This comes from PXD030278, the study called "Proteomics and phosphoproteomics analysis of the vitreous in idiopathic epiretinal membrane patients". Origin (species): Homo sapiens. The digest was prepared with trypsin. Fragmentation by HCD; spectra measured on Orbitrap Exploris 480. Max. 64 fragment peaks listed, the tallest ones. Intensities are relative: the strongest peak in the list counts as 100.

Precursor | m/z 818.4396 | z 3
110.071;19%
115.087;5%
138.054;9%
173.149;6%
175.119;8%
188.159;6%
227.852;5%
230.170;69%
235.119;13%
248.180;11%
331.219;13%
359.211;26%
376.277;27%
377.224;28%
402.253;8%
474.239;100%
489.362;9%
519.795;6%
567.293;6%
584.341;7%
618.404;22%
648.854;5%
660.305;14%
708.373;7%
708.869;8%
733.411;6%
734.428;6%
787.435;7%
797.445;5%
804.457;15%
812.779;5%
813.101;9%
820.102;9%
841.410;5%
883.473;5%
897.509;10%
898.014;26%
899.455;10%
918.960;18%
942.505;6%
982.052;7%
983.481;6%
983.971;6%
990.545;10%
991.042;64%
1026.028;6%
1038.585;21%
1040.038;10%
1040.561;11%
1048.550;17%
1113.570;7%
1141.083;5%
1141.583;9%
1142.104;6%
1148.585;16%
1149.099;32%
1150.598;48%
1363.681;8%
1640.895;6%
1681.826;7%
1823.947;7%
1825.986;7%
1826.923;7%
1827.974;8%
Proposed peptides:
- (+229.16)-EN(+0.98)ADSLQASLRPHADELK(+229.16) [near certain, 99%]
Modifications: a TMT 6/10/11-plex tag on the N-terminus, deamidation on N2 and a TMT 6/10/11-plex tag on K18 | Precursor error: +0.2 ppm | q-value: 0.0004 | Protein: Apolipoprotein A-IV (APOA4, P06727) | Organism: Homo sapiens | Precursor neutral mass: 2452.297 Da | Order not fixed by the main ion series: A3-D4, S5-L6, A8-R11, P12-H13, A14-D15
Peak identities: 110.071 immonium H, 230.170 tag ion, 331.219 a1, 359.211 b1, 376.277 y1, 474.239 b2, 489.362 y2, 519.795 y7^2+, 618.404 y3, 660.305 b4, 708.373 b11^2+, 708.869 b11^2+ 13C, 733.411 y11^2+, 787.435 y5-NH3, 797.445 y12^2+, 804.457 y5, 812.779 precursor-NH3^3+, 897.509 y14^2+, 990.545 y16^2+, 1038.585 y7